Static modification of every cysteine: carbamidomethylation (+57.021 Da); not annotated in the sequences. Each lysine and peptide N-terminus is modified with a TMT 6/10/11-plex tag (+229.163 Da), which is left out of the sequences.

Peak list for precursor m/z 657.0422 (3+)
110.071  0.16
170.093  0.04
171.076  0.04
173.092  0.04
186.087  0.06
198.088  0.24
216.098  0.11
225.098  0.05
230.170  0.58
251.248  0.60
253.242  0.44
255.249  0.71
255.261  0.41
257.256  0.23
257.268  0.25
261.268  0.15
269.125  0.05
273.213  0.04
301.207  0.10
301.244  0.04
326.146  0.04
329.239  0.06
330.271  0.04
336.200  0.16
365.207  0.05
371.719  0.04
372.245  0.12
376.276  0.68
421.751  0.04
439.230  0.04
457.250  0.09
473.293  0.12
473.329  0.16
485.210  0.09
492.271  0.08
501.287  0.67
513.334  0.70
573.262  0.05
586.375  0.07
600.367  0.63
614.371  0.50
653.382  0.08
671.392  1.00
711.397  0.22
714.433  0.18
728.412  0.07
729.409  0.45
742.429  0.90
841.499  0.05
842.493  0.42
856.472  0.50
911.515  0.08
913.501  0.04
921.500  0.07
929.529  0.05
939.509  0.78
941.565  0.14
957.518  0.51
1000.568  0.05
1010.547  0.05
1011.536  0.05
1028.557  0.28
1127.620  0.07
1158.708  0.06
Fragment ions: 376.28 y1 | 513.33 y2 | 600.37 y3 | 729.41 y4 | 365.21 y4^2+ | 842.49 y5 | 421.75 y5^2+ | 941.57 y6 | 301.21 b1 | 372.25 b2 | 501.29 b3 | 614.37 b4 | 671.39 b5 | 742.43 b6 | 856.47 b7 | 957.52 b8 | 1028.56 b9 | 1127.62 b10 | 711.40 y4-H2O | 653.38 b5-H2O | 939.51 b8-H2O | 1010.55 b9-H2O | 1011.54 b9-NH3 | 273.21 a1 | 473.29 a3 | 586.38 a4 | 714.43 a6 | 929.53 a8 | 1000.57 a9 | 173.09 int(TA) | 186.09 int(AN) | 198.09 int(NT-H2O) | 216.10 int(NT) | 225.10 int(SH) | 110.07 imm(H) | 230.17 cleaved tag
Hits:
1) AAELGANTAVIESHK (confident)
Modified residues: only the fixed ones; Molecular formula: C80[13C]8H147N21[15N]2O27; Calculated mass: 1968.1046 Da; Error: +0.1 ppm; Explained intensity: 72%; Bonds covered: 14 of 14; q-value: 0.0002; Source protein: Glutathione reductase (A0A3Q2DLQ3); Position in protein: 49-63; Species: Cyprinodon variegatus; Stretches of unproven order: none

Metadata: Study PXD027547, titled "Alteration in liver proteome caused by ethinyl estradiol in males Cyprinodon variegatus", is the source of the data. The specimen is from Cyprinodon variegatus. Sample details: run type: fraction series; material: liver; sex: male; TMT mix: 5 ethinyl estradiol 100 ng/L pools and 5 solvent control (DMSO) pools; time: 7 days exposure. Peptides were generated by digestion with trypsin. Mass spectrometer: LTQ Orbitrap Elite.